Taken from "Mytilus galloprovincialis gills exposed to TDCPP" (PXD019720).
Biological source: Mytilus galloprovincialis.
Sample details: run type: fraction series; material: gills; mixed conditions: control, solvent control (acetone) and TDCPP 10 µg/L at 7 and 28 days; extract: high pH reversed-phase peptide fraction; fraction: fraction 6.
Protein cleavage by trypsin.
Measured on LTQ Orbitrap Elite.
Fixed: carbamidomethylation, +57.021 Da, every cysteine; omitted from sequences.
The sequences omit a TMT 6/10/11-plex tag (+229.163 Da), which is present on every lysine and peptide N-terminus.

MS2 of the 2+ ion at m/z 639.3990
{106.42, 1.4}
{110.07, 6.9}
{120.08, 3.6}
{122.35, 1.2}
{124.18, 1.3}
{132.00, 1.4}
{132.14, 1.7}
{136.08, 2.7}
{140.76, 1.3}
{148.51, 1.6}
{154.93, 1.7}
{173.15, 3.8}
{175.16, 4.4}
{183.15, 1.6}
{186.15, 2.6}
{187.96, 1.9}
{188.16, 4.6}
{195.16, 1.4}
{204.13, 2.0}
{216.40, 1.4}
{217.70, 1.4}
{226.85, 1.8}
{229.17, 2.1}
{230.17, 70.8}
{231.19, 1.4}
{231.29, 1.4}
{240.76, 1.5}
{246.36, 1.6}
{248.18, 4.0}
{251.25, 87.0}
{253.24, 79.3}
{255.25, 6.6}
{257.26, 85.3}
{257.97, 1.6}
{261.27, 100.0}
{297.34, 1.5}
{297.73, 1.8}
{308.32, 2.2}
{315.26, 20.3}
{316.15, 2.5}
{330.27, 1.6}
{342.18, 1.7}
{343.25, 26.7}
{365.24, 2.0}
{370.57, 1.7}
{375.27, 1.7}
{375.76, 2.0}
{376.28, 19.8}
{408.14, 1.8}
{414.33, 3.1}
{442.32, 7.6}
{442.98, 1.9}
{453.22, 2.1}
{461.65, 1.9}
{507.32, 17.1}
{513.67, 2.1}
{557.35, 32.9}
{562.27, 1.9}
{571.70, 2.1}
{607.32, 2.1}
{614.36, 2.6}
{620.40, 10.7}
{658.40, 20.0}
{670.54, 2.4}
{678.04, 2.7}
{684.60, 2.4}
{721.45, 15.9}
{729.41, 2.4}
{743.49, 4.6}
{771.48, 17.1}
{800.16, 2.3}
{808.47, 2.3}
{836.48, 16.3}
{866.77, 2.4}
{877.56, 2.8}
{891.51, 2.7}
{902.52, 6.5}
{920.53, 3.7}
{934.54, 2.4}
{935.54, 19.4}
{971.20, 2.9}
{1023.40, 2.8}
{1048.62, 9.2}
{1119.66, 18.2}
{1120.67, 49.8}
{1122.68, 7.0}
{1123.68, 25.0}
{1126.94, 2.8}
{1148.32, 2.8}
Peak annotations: y(1) +K = 376.28 | y(2) +M = 507.32 | y(3) +L = 620.40 | y(4) +T = 721.45 | y(5) +D = 836.48 | y(6) +V = 935.54 | b(1) +L = 343.25 | b(2) +V = 442.32 | b(3) +D = 557.35 | b(4) +T = 658.40 | b(5) +L = 771.48 | b(6) +M = 902.52 | a(1) = 315.26 | a(2) = 414.33 | a(5) = 743.49 | internal VDT = 316.15 | cleaved tag = 230.17
Peptide: LVDTLMK
Confidence in the match: 99%
Chemical formula: C52[13C]8H106N10[15N]2O15S | Calculated mass: 1276.7830 Da | Precursor mass error: +0.3 ppm | Explained intensity: 34% | Bonds covered: 6 of 6 | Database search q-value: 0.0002 | Protein's organism: Mytilus galloprovincialis